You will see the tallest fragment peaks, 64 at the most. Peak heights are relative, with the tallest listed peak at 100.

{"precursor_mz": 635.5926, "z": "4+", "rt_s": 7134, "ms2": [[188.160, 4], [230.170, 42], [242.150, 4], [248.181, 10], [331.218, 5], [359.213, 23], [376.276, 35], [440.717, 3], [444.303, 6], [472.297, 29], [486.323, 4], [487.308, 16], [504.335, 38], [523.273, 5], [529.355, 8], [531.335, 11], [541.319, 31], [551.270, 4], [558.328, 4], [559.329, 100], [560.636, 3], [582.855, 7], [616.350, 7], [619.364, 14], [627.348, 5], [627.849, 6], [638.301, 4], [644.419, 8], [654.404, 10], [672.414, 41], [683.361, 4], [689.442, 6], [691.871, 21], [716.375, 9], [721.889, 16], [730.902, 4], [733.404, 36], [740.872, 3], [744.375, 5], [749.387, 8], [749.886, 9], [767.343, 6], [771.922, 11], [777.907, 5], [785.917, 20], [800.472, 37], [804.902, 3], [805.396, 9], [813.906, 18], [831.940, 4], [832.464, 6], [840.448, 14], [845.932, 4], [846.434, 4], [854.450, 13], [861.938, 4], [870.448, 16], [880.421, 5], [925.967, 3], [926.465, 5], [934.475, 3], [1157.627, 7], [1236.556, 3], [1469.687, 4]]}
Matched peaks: 376.28 = y1 +K(+229.16) | 504.34 = y2 +Q | 619.36 = y3 +D | 733.40 = y4 +N | 627.35 = y8++ | 691.87 = y9++ +E | 749.39 = y10++ +D | 813.91 = y11++ +E | 870.45 = y12++ +I | 934.48 = y13++ +Q | 359.21 = b1 +(+229.16)-E | 472.30 = b2 +L | 559.33 = b3 +S | 672.41 = b4 +I | 800.47 = b5 +Q | 1157.63 = b8 +IED | 721.89 = b10++ +ER | 785.92 = b11++ +Q | 854.45 = b12++ +H | 486.32 = y2-H2O | 487.31 = y2-NH3 | 716.38 = y4-NH3 | 683.36 = y9-NH3++ | 740.87 = y10-NH3++ | 804.90 = y11-H2O++ | 805.40 = y11-NH3++ | 861.94 = y12-NH3++ | 925.97 = y13-NH3++ | 541.32 = b3-H2O | 654.40 = b4-H2O | 845.93 = b12-NH3++ | 331.22 = a1 | 444.30 = a2 | 531.34 = a3 | 644.42 = a4 | 242.15 = int. IQ | 551.27 = int. ERQH | 230.17 = whole tag | 627.85 = y8++ iso1 | 749.89 = y10++ iso1 | 846.43 = b12-NH3++ iso1 | 926.47 = y13-NH3++ iso1
Leading candidate: (+229.16)-ELSIQIEDERQHVNDQK(+229.16) (almost certain)
PTMs: a TMT 6/10/11-plex tag on the N-terminus and a TMT 6/10/11-plex tag on K17 | Elemental formula: C102[13C]8H181N29[15N]2O37 | Precursor error: -1.2 ppm | Backbone bonds with an ion: 16 of 16 | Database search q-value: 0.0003 | Organism: Homo sapiens | Order taken from the database: none

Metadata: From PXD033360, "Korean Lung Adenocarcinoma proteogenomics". The biological material was derived from Homo sapiens. Recorded for this sample: material: lung tissue; clinical group: never-smoker lung adenocarcinoma without EGFR or ALK alteration; extract: tryptic peptides, high-pH reversed-phase fraction, global proteome; fraction: 22. Proteins were digested with trypsin. The spectra come from Q Exactive, and fragmentation was by HCD.